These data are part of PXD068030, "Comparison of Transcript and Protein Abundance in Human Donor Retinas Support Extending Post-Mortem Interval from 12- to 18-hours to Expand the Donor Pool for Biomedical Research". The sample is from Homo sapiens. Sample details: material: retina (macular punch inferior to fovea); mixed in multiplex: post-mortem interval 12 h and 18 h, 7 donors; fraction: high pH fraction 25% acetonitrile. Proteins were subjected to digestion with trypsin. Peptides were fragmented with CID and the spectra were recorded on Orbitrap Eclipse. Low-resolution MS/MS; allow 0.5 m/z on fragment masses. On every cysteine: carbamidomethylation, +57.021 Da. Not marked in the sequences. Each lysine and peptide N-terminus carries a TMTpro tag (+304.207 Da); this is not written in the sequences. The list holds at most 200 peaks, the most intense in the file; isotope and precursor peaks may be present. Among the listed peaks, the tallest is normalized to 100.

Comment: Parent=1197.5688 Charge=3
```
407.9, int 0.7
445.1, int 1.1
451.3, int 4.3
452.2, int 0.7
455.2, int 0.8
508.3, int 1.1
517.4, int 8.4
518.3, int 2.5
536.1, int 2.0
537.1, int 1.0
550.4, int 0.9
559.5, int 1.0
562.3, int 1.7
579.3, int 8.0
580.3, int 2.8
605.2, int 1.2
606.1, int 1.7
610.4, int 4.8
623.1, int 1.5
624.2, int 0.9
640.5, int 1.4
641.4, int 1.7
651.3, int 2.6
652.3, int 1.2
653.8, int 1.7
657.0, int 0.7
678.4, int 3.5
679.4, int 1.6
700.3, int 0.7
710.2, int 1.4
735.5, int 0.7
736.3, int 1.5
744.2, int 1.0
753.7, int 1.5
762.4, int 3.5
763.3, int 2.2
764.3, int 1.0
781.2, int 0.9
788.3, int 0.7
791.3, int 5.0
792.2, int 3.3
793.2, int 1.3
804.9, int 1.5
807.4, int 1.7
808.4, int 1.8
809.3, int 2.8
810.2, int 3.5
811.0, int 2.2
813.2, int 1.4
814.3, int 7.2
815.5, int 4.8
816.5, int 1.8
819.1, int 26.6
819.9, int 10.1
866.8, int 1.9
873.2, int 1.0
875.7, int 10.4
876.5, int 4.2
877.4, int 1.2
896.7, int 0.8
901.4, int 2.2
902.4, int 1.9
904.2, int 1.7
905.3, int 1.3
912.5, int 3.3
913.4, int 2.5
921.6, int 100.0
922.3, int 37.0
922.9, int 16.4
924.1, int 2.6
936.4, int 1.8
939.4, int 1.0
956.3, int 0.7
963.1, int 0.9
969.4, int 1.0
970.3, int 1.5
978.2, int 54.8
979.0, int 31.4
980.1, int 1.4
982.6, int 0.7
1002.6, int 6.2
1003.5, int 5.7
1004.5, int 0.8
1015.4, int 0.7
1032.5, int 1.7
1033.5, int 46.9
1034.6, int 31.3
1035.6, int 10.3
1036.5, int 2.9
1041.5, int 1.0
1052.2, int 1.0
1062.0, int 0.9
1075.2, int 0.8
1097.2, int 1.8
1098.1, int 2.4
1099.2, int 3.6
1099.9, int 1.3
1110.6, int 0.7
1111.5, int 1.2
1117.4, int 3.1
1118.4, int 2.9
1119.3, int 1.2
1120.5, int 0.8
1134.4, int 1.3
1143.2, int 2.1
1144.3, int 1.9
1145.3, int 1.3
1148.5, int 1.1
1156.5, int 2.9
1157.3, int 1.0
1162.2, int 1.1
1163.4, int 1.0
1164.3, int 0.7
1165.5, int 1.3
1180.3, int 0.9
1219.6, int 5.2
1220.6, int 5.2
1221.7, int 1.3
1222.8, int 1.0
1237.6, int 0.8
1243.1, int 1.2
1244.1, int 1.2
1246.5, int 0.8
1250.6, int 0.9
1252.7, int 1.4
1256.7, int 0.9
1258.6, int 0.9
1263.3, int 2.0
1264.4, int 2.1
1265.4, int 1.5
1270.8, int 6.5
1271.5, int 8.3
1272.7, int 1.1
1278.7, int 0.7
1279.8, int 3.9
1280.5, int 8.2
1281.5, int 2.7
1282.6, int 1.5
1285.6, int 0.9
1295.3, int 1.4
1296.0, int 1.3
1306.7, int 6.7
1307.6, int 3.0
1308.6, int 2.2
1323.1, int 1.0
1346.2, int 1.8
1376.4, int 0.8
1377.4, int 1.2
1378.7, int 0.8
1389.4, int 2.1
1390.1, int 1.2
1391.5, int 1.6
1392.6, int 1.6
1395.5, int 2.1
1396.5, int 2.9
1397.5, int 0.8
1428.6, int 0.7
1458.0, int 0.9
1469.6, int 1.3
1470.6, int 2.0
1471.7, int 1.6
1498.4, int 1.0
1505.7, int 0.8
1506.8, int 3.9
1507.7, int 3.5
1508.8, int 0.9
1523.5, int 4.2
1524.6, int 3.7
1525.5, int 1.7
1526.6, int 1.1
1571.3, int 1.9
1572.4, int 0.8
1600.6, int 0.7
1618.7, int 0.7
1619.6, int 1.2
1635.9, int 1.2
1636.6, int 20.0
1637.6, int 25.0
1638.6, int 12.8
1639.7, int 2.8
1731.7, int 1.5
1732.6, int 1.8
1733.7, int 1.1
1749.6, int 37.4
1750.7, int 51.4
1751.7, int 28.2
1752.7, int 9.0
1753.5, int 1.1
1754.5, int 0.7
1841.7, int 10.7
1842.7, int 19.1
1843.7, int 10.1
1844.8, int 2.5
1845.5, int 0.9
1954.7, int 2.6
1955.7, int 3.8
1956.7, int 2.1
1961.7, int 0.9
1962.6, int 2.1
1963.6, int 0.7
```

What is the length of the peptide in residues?
24 residues.

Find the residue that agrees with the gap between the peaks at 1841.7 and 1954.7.
The separation is 113.0, consistent with leucine or isoleucine (L/I) at residue mass 113.1.

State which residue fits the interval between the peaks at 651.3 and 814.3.
Measured gap 163.0 versus residue mass 163.1: a match to tyrosine (Y).

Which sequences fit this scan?
* SQMYSTDYDQILPDCYSWPEEVQK [high, 99%]

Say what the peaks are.
451.3 y(1) | 452.2 y(1) 13C | 517.4 y(6) 2+ | 579.3 y(2) | 580.3 y(2) 13C | 610.4 y(7) 2+ | 651.3 b(3) | 652.3 b(3) 13C | 678.4 y(3) | 679.4 y(3) 13C | 814.3 b(4) | 819.1 b(11) 2+ | 875.7 b(12) 2+ | 901.4 b(5) | 921.6 y(12) 2+ | 978.2 y(13) 2+ | 1033.5 y(6) | 1117.4 b(7) | 1156.5 y(16) 2+ | 1219.6 y(7) | 1280.5 b(8) | 1281.5 b(8) 13C | 1306.7 y(8) | 1307.6 y(8) 13C | 1395.5 b(9) | 1470.6 y(21) 2+ | 1523.5 b(10) | 1524.6 b(10) 13C | 1636.6 b(11) | 1637.6 b(11) 13C | 1749.6 b(12) | 1841.7 y(12) | 1954.7 y(13)

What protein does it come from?
NADP-dependent malic enzyme (ME1, P48163), residues 542 to 565.

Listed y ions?
y1, y2, y3, y6, y7, y8, y12, y13, y16 and y21.

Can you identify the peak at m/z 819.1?
The annotation at m/z 819.1 is b(11) 2+, which stands for the first 11 residues (SQMYSTDYDQI), charge 2+.

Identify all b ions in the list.
b3, b4, b5, b7, b8, b9, b10, b11 and b12.